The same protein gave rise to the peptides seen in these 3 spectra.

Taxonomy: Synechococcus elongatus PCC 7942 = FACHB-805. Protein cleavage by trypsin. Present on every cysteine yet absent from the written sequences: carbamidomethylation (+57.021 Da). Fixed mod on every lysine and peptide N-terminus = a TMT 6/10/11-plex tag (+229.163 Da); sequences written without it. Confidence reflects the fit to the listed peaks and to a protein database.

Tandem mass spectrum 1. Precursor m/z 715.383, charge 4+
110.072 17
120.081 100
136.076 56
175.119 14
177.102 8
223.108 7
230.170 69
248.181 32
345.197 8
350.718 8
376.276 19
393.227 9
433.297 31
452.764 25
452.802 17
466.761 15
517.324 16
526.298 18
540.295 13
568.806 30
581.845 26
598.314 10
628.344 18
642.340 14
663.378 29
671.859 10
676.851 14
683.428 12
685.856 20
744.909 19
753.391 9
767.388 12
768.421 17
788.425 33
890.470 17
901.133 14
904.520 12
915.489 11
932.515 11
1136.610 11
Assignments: 376.276 -> y1, 433.297 -> y2, 452.802 -> y4^2, 517.324 -> y5^2, 581.845 -> y6^2, 663.378 -> y7^2, 744.909 -> y8^2, 788.425 -> y9^2, 890.470 -> y11^2, 345.197 -> b1, 393.227 -> b6^2, 932.515 -> b7, 466.761 -> b7^2, 540.295 -> b8^2, 1136.610 -> b9, 568.806 -> b9^2, 642.340 -> b10^2, 685.856 -> b11^2, 767.388 -> b12^2, 598.314 -> b4-17, 768.421 -> b6-17, 915.489 -> b7-17, 676.851 -> b11-18^2, 904.520 -> a7, 120.081 -> imm F, 136.076 -> imm Y, 230.170 -> intact tag
Peptide matches: {"DRGGIGFFGFSYYEENKGK": 0.99}

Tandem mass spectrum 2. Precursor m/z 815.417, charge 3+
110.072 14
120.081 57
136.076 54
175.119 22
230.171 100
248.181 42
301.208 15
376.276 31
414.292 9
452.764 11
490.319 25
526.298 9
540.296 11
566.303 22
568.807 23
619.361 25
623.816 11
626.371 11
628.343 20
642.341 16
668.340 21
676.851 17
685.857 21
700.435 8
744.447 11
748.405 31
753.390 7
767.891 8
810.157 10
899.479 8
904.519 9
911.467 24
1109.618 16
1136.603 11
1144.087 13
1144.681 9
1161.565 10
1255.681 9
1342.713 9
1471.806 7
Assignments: 376.276 -> y1, 490.319 -> y2, 619.361 -> y3, 748.405 -> y4, 911.467 -> y5, 1161.565 -> y7, 540.296 -> b8^2, 1136.603 -> b9, 568.807 -> b9^2, 642.341 -> b10^2, 685.857 -> b11^2, 676.851 -> b11-18^2, 120.081 -> imm F, 136.076 -> imm Y, 230.171 -> intact tag
Peptide matches: {"DRGGIGFFGFSYYEENK": 0.99}

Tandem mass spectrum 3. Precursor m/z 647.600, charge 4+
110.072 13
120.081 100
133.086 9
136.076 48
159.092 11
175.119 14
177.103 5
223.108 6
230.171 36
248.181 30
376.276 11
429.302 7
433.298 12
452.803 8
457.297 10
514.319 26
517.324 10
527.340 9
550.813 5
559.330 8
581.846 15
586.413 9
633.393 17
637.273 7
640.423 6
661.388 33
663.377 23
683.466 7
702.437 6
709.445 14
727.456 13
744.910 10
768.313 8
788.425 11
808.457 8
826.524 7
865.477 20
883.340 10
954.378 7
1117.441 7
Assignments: 376.276 -> y1, 433.298 -> y2, 452.803 -> y4^2, 517.324 -> y5^2, 581.846 -> y6^2, 663.377 -> y7^2, 744.910 -> y8^2, 788.425 -> y9^2, 457.297 -> b3, 514.319 -> b4, 661.388 -> b5, 808.457 -> b6, 865.477 -> b7, 429.302 -> a3, 633.393 -> a5, 120.081 -> imm F, 136.076 -> imm Y, 230.171 -> intact tag
Peptide matches: {"GGIGFFGFSYYEENKGK": 0.99}
Likely interfering peptide: SPLLSVYADMSNTCR/3 at m/z 648.32, with 175.119 -> y1, 527.340 -> b3, 637.273 -> y5, 640.423 -> b4, 727.456 -> b5, 768.313 -> y6, 826.524 -> b6, 883.340 -> y7, 954.378 -> y8, 1117.441 -> y9

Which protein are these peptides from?
Protein SphX (sphX, P39665).

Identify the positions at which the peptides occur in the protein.
DRGGIGFFGFSYYEENK (208-224), DRGGIGFFGFSYYEENKGK (208-226), GGIGFFGFSYYEENKGK (210-226).

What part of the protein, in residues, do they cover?
In residues: 19 of 337, or 6%.